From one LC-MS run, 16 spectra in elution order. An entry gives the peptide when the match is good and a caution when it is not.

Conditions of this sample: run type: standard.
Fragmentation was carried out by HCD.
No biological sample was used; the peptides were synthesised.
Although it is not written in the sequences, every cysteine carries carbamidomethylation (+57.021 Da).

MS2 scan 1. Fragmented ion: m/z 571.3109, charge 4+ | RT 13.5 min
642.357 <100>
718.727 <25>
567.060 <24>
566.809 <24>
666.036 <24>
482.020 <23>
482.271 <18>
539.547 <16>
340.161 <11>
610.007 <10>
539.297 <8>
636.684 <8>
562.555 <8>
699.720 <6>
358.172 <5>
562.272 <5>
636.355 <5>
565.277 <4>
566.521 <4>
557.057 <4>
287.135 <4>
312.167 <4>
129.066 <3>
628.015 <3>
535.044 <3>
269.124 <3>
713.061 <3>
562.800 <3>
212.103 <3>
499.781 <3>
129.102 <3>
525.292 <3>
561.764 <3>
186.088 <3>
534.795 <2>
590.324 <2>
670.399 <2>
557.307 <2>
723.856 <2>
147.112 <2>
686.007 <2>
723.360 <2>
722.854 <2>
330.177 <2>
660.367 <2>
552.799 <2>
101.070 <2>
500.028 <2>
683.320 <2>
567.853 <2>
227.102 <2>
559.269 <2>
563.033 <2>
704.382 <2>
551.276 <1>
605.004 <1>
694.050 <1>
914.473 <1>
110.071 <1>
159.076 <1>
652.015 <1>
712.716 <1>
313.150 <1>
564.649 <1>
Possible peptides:
1. GAGTAPPGTQPRQRPSPRPTPR (confidence 0.90)
Cleavages seen: 6 of 21
Assignments: 642.357 is y17^3+, 718.727 is y20^3+, 567.060 is parent-NH3^4+, 566.809 is parent-H2O^4+, 666.036 is y18^3+, 539.547 is y20^4+ 13C, 340.161 is b5-H2O, 610.007 is y16^3+, 539.297 is y20^4+, 699.720 is y19^3+, 358.172 is b5, 557.057 is y21^4+, 287.135 is b4, 129.066 is b2, 269.124 is b4-H2O, 186.088 is b3, 557.307 is y21^4+ 13C, 330.177 is a5, 101.070 is a2, 159.076 is internal-GT

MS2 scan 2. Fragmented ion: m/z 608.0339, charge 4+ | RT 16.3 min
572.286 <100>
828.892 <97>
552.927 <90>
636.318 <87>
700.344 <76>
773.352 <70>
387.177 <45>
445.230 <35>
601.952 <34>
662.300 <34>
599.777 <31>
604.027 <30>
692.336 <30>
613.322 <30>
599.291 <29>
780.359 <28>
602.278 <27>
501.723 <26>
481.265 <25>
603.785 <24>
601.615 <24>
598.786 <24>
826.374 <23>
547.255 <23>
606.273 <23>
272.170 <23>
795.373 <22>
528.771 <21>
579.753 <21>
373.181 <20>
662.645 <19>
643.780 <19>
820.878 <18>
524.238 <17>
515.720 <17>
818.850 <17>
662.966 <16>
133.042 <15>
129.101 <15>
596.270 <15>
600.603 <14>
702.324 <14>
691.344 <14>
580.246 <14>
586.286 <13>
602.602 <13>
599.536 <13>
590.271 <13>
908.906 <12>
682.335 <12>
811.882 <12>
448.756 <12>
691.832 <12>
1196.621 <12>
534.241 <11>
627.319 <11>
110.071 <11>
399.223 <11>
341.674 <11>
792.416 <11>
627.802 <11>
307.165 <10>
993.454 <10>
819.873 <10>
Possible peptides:
1. GHIHPACPCQQSCVGASRPPGR (confidence 0.90)
Cleavages seen: 10 of 21
Assignments: 572.286 is y11^2+, 828.892 is y15^2+, 552.927 is y15^3+, 636.318 is y12^2+, 700.344 is y13^2+, 773.352 is b7, 387.177 is b7^2+, 445.230 is b4, 662.300 is y18^3+, 613.322 is b6, 780.359 is y14^2+, 603.785 is parent-NH3^4+, 606.273 is y16^3+, 528.771 is y10^2+, 579.753 is b10^2+, 643.780 is b11^2+, 515.720 is b9^2+, 133.042 is imm C(cam), 691.344 is y13-H2O^2+, 908.906 is y16^2+, 448.756 is y9^2+, 691.832 is y13-NH3^2+, 627.319 is y12-H2O^2+, 110.071 is imm H, 399.223 is y8^2+, 627.802 is y12-NH3^2+, 307.165 is b6^2+, 819.873 is y15-H2O^2+

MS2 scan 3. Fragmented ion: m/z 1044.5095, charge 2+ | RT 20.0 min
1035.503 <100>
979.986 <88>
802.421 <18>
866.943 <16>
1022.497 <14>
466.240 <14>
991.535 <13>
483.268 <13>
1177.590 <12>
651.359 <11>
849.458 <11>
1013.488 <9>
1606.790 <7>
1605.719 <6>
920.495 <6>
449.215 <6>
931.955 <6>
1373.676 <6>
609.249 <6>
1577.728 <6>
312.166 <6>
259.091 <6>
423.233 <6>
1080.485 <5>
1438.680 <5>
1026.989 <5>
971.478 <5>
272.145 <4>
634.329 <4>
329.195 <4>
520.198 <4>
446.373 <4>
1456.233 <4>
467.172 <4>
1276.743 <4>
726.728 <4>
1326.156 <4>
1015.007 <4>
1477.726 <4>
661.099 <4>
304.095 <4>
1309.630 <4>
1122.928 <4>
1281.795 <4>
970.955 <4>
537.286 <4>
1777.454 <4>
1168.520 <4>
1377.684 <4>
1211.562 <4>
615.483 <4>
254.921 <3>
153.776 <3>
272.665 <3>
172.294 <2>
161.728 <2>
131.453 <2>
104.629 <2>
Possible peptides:
1. EPEEAAAGRGEAAPTPAPGPGR (confidence 0.90)
Cleavages seen: 10 of 21
Assignments: 1035.503 is parent-H2O^2+, 979.986 is y21^2+, 802.421 is y18^2+, 866.943 is y19^2+, 466.240 is y5-NH3, 991.535 is y11, 483.268 is y5, 1177.590 is y13, 651.359 is y7, 849.458 is y9, 920.495 is y10, 1373.676 is y15-NH3, 609.249 is b6-H2O, 312.166 is y3-NH3, 259.091 is internal-EE, 971.478 is y21-NH3^2+, 634.329 is y7-NH3, 329.195 is y3, 467.172 is b4-H2O, 537.286 is y6-NH3, 1168.520 is b12

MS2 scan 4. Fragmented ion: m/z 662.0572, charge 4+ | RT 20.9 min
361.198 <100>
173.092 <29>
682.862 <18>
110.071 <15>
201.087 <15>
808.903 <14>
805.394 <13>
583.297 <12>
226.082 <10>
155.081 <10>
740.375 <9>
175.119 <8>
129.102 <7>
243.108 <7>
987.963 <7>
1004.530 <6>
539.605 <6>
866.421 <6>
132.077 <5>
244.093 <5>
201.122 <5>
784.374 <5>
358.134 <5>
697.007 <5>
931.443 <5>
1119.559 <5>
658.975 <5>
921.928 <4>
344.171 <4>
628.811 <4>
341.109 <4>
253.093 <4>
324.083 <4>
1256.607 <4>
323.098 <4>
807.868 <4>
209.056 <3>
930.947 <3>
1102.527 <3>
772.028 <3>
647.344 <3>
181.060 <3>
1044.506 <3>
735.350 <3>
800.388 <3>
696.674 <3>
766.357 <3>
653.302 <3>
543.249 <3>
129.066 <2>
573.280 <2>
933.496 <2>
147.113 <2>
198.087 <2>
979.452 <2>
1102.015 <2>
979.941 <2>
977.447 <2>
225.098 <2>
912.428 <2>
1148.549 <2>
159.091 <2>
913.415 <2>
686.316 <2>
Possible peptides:
1. AENQDLNEDHDAKPRQPNPDWR (confidence 0.99)
Cleavages seen: 17 of 21
Assignments: 361.198 is y2, 173.092 is a2, 682.862 is y11^2+, 110.071 is imm H, 201.087 is b2, 808.903 is y13^2+, 583.297 is y9^2+, 226.082 is internal-EN-H2O, 740.375 is y12^2+, 175.119 is y1, 243.108 is internal-NQ, 987.963 is y16^2+, 539.605 is y13^3+, 866.421 is y14^2+, 244.093 is internal-EN, 784.374 is y6, 358.134 is internal-NQD, 697.007 is y17^3+ 13C, 931.443 is y15^2+ 13C, 658.975 is y16^3+, 921.928 is y15-H2O^2+, 344.171 is y2-NH3, 253.093 is internal-DH, 930.947 is y15^2+, 1102.527 is y18^2+ 13C, 647.344 is y10^2+, 1044.506 is y17^2+, 800.388 is y13-NH3^2+, 696.674 is y17^3+, 766.357 is y6-H2O, 573.280 is y4, 979.452 is y16-NH3^2+, 1102.015 is y18^2+, 979.941 is b17^2+, 225.098 is internal-DH-CO, 912.428 is y7, 1148.549 is y9-NH3, 159.091 is imm W

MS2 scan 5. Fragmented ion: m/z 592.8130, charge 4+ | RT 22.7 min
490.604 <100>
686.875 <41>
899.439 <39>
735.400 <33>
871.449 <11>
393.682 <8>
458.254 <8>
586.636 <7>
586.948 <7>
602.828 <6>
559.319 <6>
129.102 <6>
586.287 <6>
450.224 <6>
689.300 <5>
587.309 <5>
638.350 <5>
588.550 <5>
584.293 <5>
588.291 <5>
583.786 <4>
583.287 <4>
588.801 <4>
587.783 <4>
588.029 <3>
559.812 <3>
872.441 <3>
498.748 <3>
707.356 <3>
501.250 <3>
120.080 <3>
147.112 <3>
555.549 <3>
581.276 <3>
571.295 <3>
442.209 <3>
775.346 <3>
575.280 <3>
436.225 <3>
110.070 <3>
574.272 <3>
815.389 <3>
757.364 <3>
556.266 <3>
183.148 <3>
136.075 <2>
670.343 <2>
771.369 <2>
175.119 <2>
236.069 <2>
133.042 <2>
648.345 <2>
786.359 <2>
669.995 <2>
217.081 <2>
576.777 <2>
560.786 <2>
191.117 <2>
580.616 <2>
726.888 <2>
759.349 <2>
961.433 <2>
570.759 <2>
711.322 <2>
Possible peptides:
1. SVRCGEPLPPASPPPARPQAQR (confidence 0.90)
Cleavages seen: 8 of 21
Assignments: 490.604 is y14^3+, 686.875 is y13^2+, 899.439 is b8, 735.400 is y14^2+, 871.449 is a8, 393.682 is b7^2+, 458.254 is y13^3+, 602.828 is y11^2+, 559.319 is y10^2+, 450.224 is b8^2+, 689.300 is b6, 638.350 is y12^2+, 588.550 is parent-NH3^4+, 588.801 is parent-NH3^4+ 13C, 498.748 is b9^2+, 175.119 is y1, 133.042 is imm C(cam), 786.359 is b7, 726.888 is y14-NH3^2+

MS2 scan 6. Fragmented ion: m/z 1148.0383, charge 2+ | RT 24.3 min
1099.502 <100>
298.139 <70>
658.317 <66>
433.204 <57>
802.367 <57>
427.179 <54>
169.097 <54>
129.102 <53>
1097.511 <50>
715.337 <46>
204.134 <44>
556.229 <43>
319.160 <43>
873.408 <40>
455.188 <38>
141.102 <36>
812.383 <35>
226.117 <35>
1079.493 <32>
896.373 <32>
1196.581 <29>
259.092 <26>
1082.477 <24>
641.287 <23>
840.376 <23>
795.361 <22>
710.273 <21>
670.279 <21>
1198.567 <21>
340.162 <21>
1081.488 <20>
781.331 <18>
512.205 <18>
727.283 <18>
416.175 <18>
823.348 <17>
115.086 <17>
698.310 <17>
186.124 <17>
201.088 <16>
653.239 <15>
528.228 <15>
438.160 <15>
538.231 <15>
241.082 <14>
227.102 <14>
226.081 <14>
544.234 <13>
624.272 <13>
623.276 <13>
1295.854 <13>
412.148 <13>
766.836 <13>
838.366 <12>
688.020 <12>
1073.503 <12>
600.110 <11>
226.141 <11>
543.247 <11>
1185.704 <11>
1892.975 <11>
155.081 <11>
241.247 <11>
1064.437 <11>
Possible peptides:
1. PAEEENGLKEVPEASGPQNDGK (confidence 0.99)
Cleavages seen: 15 of 21
Assignments: 1099.502 is y11, 298.139 is b3, 658.317 is y6, 433.204 is y4, 802.367 is y8, 427.179 is b4, 169.097 is b2, 129.102 is y1-H2O, 1097.511 is b10, 715.337 is y7, 204.134 is y2, 556.229 is b5, 319.160 is y3, 873.408 is y9, 455.188 is internal-PQND, 141.102 is a2, 812.383 is a8, 226.117 is internal-PQ, 1079.493 is b10-H2O, 1196.581 is b11, 259.092 is internal-EE, 1082.477 is y11-NH3, 641.287 is y6-NH3, 840.376 is b8, 1198.567 is y12, 340.162 is internal-PQN, 1081.488 is y11-H2O, 727.283 is b7, 416.175 is y4-NH3, 823.348 is b8-NH3, 698.310 is y7-NH3, 186.124 is y2-H2O, 201.088 is internal-AE, 653.239 is b6-NH3, 528.228 is a5, 241.082 is internal-EE-H2O, 227.102 is internal-PE, 544.234 is y5-NH3, 543.247 is y5-H2O, 155.081 is internal-GP

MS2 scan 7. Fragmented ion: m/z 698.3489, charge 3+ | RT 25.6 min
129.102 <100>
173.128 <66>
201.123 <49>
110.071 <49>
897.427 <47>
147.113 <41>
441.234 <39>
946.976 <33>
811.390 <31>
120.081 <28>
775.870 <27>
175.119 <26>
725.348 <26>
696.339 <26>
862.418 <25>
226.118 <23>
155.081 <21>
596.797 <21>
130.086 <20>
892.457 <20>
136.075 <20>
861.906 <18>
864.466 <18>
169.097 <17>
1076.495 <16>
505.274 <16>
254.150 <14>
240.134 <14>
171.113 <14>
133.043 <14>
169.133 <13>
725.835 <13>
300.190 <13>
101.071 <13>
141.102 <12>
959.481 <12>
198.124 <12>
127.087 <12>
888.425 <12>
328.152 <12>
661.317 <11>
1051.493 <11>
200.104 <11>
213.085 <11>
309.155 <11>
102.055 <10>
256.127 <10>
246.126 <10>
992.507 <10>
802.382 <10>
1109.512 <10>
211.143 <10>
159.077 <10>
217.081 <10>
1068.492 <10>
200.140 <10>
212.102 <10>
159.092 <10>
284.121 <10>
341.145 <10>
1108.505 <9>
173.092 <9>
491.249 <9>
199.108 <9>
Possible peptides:
1. TVVATATGAEVSACAGRSAGTR (confidence 0.90)
Cleavages seen: 10 of 21
Assignments: 173.128 is a2, 201.123 is b2, 897.427 is y19^2+, 946.976 is y20^2+, 811.390 is y17^2+, 775.870 is y16^2+, 175.119 is y1, 725.348 is y15^2+, 596.797 is y12^2+, 861.906 is y18^2+, 1076.495 is y11-NH3, 133.043 is imm C(cam), 300.190 is b3, 888.425 is y19-H2O^2+, 661.317 is y13^2+, 102.055 is imm E, 802.382 is y17-H2O^2+, 491.249 is y5

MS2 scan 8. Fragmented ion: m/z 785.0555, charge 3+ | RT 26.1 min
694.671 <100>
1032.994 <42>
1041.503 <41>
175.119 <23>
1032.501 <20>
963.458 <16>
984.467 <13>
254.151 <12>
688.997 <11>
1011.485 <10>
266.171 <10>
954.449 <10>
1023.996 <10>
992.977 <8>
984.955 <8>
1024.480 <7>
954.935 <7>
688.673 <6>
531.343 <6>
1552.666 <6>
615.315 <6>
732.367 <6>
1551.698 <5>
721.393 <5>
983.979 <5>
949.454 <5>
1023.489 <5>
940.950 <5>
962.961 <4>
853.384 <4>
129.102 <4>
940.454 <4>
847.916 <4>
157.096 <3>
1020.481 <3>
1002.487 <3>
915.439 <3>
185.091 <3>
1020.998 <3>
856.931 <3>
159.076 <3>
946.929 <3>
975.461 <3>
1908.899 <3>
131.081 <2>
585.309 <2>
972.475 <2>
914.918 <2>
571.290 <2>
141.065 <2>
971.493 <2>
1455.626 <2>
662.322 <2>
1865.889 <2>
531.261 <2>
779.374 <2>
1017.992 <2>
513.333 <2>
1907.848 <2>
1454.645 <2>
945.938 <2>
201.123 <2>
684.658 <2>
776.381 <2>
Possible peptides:
1. GTIPSGEYYRPAPSSSGDSLRR (confidence 0.90)
Cleavages seen: 8 of 21
Assignments: 694.671 is y19^3+, 1032.994 is y19-NH3^2+, 1041.503 is y19^2+, 175.119 is y1, 1032.501 is y19-H2O^2+, 984.467 is y18-NH3^2+, 254.151 is b3-H2O, 266.171 is y4^2+, 992.977 is y18^2+, 531.343 is y4, 615.315 is y12^2+, 732.367 is y20^3+, 983.979 is y18-H2O^2+, 949.454 is y17^2+, 940.950 is y17-NH3^2+, 940.454 is y17-H2O^2+, 847.916 is y15-NH3^2+, 157.096 is internal-PS-CO, 185.091 is internal-PS, 159.076 is b2, 946.929 is b19-NH3^2+, 131.081 is a2, 141.065 is b2-H2O, 531.261 is y10^2+, 779.374 is parent-NH3^3+, 513.333 is y4-H2O, 201.123 is internal-SL

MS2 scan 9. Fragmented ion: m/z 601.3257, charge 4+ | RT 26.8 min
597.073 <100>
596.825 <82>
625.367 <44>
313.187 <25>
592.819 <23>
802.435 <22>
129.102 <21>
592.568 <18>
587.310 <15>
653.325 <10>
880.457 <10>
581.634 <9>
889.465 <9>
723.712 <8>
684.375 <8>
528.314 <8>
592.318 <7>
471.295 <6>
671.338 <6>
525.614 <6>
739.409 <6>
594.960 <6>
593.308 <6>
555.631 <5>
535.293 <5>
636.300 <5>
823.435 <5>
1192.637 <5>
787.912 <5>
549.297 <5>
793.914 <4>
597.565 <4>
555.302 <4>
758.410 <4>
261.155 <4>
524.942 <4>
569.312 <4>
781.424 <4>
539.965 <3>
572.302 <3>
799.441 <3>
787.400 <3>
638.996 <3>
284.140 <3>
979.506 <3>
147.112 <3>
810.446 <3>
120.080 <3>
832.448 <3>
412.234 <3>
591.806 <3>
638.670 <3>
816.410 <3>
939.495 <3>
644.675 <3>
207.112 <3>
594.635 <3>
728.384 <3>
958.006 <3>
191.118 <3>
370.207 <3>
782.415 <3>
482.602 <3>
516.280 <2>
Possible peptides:
1. EGKENLKPWKPGVEANPGPLNK (confidence 0.99)
Cleavages seen: 12 of 21
Assignments: 597.073 is parent-NH3^4+, 596.825 is y12^2+, 625.367 is y6, 313.187 is y6^2+, 802.435 is y15^2+, 129.102 is y1-H2O, 653.325 is b6-H2O, 880.457 is b16-H2O^2+, 889.465 is b16^2+, 528.314 is y5, 471.295 is y4, 671.338 is b6, 739.409 is y7, 593.308 is b16^3+, 555.631 is b15^3+ 13C, 535.293 is y15^3+, 823.435 is b15-H2O^2+, 1192.637 is y12, 787.912 is b14-H2O^2+, 793.914 is y15-NH3^2+, 555.302 is b15^3+, 758.410 is y21^3+, 261.155 is y2, 781.424 is b7-H2O, 799.441 is b7, 284.140 is internal-PW, 147.112 is y1, 810.446 is y8, 832.448 is b15^2+, 412.234 is internal-KPW, 939.495 is y9, 644.675 is b18^3+, 958.006 is b18-NH3^2+, 370.207 is y7^2+, 782.415 is b7-NH3

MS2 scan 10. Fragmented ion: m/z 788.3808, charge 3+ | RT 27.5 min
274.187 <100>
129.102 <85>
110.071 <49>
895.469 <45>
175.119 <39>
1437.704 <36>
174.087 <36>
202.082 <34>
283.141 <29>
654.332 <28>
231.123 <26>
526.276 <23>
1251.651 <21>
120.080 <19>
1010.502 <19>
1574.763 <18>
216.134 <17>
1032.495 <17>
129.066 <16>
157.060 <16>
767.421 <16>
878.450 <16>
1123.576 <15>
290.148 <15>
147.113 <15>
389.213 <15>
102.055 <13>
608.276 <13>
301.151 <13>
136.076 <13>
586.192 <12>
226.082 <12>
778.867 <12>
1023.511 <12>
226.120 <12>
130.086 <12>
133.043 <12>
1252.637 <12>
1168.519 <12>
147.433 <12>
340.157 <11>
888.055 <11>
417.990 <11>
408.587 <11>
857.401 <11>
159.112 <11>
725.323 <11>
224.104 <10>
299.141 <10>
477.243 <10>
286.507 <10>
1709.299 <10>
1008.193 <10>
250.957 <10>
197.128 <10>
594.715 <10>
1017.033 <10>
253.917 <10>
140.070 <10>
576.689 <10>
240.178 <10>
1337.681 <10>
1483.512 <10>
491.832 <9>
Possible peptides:
1. NSVGSESKHGEGALDQLQHDVR (confidence 0.99)
Cleavages seen: 14 of 21
Assignments: 274.187 is y2, 110.071 is imm H, 895.469 is y7, 175.119 is y1, 1437.704 is y13, 174.087 is a2, 202.082 is b2, 283.141 is b3-H2O, 654.332 is y5, 526.276 is y4, 1251.651 is y11, 1010.502 is y8, 1574.763 is y14, 216.134 is internal-SK, 129.066 is internal-GA, 767.421 is y6, 878.450 is y7-NH3, 1123.576 is y9, 389.213 is y3, 102.055 is imm E, 301.151 is b3, 340.157 is b4-H2O

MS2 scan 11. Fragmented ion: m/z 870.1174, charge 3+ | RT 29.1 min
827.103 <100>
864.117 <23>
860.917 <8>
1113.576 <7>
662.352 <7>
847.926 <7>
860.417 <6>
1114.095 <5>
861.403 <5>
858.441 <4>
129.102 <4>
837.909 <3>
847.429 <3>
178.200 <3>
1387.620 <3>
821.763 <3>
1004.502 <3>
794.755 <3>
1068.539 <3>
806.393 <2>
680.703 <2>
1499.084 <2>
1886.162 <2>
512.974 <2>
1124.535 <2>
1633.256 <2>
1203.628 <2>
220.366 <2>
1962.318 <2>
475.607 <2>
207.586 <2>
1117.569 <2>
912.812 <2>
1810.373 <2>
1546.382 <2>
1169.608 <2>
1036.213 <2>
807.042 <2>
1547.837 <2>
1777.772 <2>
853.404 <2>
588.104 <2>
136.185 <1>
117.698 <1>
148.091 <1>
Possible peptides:
1. EPRPSYGKLQEPWGRPQEGQLR (confidence 0.60)
Assignments: 827.103 is y21^3+, 864.117 is parent-H2O^3+, 1113.576 is y19^2+, 662.352 is y11^2+, 847.429 is y14^2+, 794.755 is y20^3+, 1068.539 is b18^2+

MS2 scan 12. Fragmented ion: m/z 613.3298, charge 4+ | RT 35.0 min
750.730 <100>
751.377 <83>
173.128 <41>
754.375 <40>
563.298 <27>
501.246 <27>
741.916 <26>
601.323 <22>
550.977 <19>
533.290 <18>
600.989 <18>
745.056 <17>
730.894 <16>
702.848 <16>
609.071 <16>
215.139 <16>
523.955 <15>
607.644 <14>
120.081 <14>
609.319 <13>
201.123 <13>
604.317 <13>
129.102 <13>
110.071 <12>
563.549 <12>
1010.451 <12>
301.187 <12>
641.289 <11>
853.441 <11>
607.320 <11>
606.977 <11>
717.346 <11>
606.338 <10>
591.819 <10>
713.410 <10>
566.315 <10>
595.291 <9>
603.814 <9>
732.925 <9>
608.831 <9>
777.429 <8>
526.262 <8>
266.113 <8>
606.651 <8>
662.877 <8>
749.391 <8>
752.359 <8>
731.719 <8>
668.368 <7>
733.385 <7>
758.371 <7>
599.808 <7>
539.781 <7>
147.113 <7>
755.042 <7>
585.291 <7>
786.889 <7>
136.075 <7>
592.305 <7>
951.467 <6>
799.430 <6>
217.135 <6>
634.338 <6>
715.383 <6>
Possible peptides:
1. SLGGHVGRIILENNHVIDTYSR (confidence 0.90)
Cleavages seen: 6 of 21
Assignments: 750.730 is y20^3+, 173.128 is a2, 754.375 is y6, 563.298 is y20^4+, 533.290 is b15^3+, 609.071 is parent-NH3^4+, 609.319 is parent-NH3^4+ 13C, 201.123 is b2, 110.071 is imm H, 563.549 is y20^4+ 13C, 641.289 is y5, 853.441 is y7, 566.315 is b16^3+, 608.831 is parent-H2O^4+, 526.262 is y4, 731.719 is y19^3+, 136.075 is imm Y, 799.430 is b15^2+

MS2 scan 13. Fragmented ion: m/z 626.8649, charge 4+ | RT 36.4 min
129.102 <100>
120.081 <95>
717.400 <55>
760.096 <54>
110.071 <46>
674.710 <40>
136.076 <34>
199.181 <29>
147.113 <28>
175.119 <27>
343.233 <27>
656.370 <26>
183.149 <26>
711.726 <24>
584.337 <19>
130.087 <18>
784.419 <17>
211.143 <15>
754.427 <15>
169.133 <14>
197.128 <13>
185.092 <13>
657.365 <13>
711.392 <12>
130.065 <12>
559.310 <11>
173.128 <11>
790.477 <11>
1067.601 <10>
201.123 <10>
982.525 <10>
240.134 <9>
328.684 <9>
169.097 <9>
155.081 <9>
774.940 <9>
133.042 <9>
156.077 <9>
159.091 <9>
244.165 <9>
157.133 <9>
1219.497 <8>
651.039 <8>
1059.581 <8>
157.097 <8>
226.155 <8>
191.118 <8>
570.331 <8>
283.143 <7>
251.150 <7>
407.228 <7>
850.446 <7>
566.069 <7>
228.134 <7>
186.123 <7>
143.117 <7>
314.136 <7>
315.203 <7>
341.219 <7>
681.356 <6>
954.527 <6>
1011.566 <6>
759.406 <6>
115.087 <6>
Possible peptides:
1. LIKQAAEGKPRPRPGDLIEIFR (confidence 0.90)
Cleavages seen: 8 of 21
Assignments: 120.081 is imm F, 717.400 is y19^3+, 760.096 is y20^3+, 674.710 is y18^3+, 199.181 is a2, 175.119 is y1, 584.337 is y15^3+, 169.133 is b3-H2O^2+, 790.477 is y6, 774.940 is y13-NH3^2+, 651.039 is y17^3+, 1059.581 is y9, 1011.566 is y18^2+

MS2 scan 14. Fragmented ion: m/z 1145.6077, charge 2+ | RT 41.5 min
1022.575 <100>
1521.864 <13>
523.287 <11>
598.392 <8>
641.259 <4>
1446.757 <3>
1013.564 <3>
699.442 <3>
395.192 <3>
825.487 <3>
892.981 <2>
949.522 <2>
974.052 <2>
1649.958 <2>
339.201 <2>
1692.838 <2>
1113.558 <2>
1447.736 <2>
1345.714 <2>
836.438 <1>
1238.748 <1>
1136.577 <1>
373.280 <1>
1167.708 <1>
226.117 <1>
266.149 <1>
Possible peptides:
1. MDPPAEKPGEAGGLQITPQLLK (confidence 0.90)
Cleavages seen: 9 of 21
Assignments: 1022.575 is y20^2+, 1521.864 is y15, 523.287 is internal-PPAEK, 598.392 is y5, 641.259 is b6, 1013.564 is y20-H2O^2+, 699.442 is y6, 395.192 is internal-PPAE, 825.487 is y16^2+, 974.052 is y19^2+, 1649.958 is y16, 339.201 is internal-PQL, 1692.838 is b17, 1238.748 is y12, 373.280 is y3, 1167.708 is y11, 226.117 is internal-PQ, 266.149 is internal-PPA

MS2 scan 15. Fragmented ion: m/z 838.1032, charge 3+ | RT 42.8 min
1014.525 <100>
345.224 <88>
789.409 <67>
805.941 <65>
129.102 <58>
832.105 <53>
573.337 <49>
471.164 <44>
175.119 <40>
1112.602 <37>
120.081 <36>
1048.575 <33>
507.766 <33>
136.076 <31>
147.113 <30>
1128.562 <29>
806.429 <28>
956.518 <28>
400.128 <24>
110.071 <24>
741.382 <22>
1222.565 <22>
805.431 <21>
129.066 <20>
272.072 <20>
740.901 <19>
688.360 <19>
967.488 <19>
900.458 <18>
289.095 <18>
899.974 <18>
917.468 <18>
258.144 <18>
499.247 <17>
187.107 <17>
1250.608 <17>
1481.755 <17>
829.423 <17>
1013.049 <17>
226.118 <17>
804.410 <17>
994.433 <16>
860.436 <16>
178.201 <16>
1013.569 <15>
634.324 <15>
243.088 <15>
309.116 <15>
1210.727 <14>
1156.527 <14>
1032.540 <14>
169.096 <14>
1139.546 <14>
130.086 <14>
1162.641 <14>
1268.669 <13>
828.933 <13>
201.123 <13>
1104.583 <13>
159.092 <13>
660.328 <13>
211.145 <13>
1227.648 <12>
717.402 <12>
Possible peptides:
1. QCQALLNRITSVNPQTDIDGLR (confidence 0.99)
Cleavages seen: 14 of 21
Assignments: 1014.525 is y9, 345.224 is y3, 789.409 is y7, 832.105 is parent-H2O^3+, 573.337 is y5, 471.164 is b4-NH3, 175.119 is y1, 1112.602 is y20^2+, 1048.575 is y19^2+, 507.766 is y9^2+, 1128.562 is y10, 956.518 is y17^2+, 400.128 is b3-NH3, 741.382 is b13-NH3^2+, 272.072 is b2-NH3, 740.901 is b13-H2O^2+, 688.360 is y6, 967.488 is b8-NH3, 289.095 is b2, 899.974 is y16^2+, 917.468 is y8, 499.247 is y9-NH3^2+, 187.107 is internal-SV, 1481.755 is b13-NH3, 1013.049 is y18^2+, 226.118 is internal-PQ, 634.324 is b11-H2O^2+, 169.096 is internal-SV-H2O, 1227.648 is y11

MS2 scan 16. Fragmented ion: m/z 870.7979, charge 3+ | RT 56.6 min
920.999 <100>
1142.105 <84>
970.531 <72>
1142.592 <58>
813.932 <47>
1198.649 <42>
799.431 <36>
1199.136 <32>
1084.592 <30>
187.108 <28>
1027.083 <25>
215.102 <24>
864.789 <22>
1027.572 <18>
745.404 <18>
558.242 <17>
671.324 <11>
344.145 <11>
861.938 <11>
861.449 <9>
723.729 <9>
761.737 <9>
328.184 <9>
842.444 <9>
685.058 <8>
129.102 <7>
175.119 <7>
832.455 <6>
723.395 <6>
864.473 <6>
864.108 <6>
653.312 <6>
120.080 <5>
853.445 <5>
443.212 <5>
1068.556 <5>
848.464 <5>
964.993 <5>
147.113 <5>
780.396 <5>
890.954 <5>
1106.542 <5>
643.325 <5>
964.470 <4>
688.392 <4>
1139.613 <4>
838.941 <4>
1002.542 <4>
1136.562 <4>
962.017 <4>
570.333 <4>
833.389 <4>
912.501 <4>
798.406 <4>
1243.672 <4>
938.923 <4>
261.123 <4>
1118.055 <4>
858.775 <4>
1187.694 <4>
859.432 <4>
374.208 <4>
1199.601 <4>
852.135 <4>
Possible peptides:
1. DVLDDLVTLHNFRNQFLPNALR (confidence 0.99)
Cleavages seen: 14 of 21
Assignments: 920.999 is y15^2+, 1142.105 is y19^2+, 970.531 is y16^2+, 813.932 is y13^2+, 1198.649 is y20^2+, 799.431 is y20^3+, 1084.592 is y18^2+, 187.108 is a2, 1027.083 is y17^2+, 215.102 is b2, 864.789 is parent-H2O^3+, 745.404 is y12^2+, 558.242 is b5, 671.324 is b6, 344.145 is internal-LDD, 761.737 is y19^3+, 328.184 is b3, 175.119 is y1, 832.455 is y21^3+, 653.312 is b6-H2O, 120.080 is imm F, 853.445 is b8-H2O, 443.212 is b4, 890.954 is b15^2+, 643.325 is a6, 964.470 is b16^2+, 688.392 is y11^2+, 962.017 is y16-NH3^2+, 570.333 is y5, 912.501 is y15-NH3^2+, 1118.055 is b19-NH3^2+